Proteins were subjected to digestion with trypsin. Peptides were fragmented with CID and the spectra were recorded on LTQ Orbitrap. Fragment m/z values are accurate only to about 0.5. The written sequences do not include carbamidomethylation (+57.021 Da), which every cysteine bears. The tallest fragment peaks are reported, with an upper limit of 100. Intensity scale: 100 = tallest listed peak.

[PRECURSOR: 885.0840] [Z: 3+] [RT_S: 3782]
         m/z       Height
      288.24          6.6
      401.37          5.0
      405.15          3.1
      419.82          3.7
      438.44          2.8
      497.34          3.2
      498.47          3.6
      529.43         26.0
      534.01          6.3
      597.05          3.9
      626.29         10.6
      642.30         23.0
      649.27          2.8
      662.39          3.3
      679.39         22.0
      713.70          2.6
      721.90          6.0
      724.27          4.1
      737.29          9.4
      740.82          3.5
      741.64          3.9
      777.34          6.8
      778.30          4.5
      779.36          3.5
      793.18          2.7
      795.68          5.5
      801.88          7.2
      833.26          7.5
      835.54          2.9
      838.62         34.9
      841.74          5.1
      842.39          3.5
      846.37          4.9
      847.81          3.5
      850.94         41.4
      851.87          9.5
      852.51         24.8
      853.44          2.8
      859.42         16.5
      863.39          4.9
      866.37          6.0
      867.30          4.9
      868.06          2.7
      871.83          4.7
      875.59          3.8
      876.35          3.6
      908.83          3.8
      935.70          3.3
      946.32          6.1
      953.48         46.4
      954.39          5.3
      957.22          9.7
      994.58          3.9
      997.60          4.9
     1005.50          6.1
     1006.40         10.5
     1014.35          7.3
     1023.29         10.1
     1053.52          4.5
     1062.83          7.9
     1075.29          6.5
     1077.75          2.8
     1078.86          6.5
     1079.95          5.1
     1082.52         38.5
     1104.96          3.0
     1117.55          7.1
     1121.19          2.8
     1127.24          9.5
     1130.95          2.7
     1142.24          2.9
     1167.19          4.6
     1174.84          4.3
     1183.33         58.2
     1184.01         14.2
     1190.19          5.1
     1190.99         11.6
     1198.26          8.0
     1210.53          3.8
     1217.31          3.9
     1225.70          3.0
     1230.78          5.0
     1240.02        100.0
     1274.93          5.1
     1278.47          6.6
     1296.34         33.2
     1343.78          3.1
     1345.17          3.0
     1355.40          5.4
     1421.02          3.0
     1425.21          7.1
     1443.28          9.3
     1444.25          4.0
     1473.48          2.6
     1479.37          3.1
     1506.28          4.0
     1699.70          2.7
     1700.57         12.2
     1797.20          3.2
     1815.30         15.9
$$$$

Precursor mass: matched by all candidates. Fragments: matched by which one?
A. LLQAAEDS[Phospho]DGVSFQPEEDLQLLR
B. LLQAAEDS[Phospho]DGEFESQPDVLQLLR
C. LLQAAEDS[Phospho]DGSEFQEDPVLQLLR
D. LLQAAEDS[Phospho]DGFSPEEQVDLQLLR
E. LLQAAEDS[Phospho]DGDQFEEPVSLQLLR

C; LLQAAEDS[Phospho]DGSEFQEDPVLQLLR. Count the b and y ions that match: 13 for A, 16 for B, 24 for C, 14 for D and 14 for E.

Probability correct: 95%
Interpreted peaks: 288.24 is y2; 497.34 is b5; 529.43 is y4; 626.29 is b6; 642.30 is y5; 679.39 is y11 2+; 724.27 is b7-NH3; 737.29 is b14-H3PO4 2+; 801.88 is b15-H3PO4 2+; 838.62 is y7; 850.94 is b15 2+; 852.51 is prec-H3PO4 3+; 859.42 is b16-H3PO4 2+; 953.48 is y8; 954.39 is y8 M+1; 1006.40 is b18 2+; 1023.29 is b9; 1062.83 is b19 2+; 1078.86 is y18 2+; 1082.52 is y9; 1127.24 is b20 2+; 1183.33 is b21 2+; 1190.99 is b22-H3PO4 2+; 1210.53 is y10; 1240.02 is b22 2+; 1296.34 is b12; 1443.28 is b13; 1444.25 is b13 M+1; 1473.48 is b14-H3PO4; 1700.57 is b15